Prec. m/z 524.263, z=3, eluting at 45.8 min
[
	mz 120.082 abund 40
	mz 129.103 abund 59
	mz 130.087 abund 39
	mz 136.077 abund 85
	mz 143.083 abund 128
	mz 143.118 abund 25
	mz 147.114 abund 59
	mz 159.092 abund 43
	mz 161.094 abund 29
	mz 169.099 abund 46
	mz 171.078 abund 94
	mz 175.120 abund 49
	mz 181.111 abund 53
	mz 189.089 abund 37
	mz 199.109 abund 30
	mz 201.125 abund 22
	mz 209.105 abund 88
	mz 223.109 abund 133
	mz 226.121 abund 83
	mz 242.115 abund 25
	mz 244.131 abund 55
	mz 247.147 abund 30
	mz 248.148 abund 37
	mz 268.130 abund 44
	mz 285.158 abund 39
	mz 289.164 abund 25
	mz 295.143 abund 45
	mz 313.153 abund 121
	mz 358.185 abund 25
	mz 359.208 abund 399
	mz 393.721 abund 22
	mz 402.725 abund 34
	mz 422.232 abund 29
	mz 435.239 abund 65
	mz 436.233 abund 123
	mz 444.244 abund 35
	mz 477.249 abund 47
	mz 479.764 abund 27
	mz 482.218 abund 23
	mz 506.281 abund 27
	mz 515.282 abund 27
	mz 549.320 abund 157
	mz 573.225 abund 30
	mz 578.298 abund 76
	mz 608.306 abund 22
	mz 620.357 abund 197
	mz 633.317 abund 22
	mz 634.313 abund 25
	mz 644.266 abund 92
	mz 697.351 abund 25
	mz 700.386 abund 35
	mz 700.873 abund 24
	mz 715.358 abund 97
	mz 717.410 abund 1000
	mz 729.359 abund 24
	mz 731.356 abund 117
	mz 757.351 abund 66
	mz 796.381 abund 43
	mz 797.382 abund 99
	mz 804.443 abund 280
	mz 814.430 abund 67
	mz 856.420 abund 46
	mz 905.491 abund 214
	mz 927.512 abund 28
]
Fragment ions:
mz,ion
715.358,y6
644.266,b6
209.105,b2
578.298,y5
814.430,y7
757.351,b7
147.114,y1
129.103,y1-H2O
181.111,a2
477.249,y4
856.420,b8
159.092,W immonium
120.082,F immonium
130.087,y1-NH3
573.225,b5
927.512,y8
358.185,y6^2+
697.351,y6-H2O
729.359,a7
608.306,y11^2+
Candidates, best first:
- HAFGC(+57.02)ALVHTSGWK (near certain)
Mods: carbamidomethylation on C5; Share of listed intensity explained: 20%; Bond coverage: 9 of 13; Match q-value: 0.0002; From protein: Zinc phosphodiesterase ELAC protein 2 (ELAC2, Q9BQ52); Protein's organism: Homo sapiens
Probably co-isolated: AATSPALFNR, 2+, precursor 524.29. Ions: b2 143.083, y1 175.120, b3 244.131, y2 289.164, y3 436.233, y4 549.320, y5 620.357, y6 717.410, y7 804.443, y8 905.491

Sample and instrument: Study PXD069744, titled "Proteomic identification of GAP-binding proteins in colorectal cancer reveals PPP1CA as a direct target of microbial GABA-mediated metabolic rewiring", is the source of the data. Biological source: Homo sapiens. Cleaved with trypsin. Instrument = Orbitrap Fusion Lumos; fragmentation = HCD.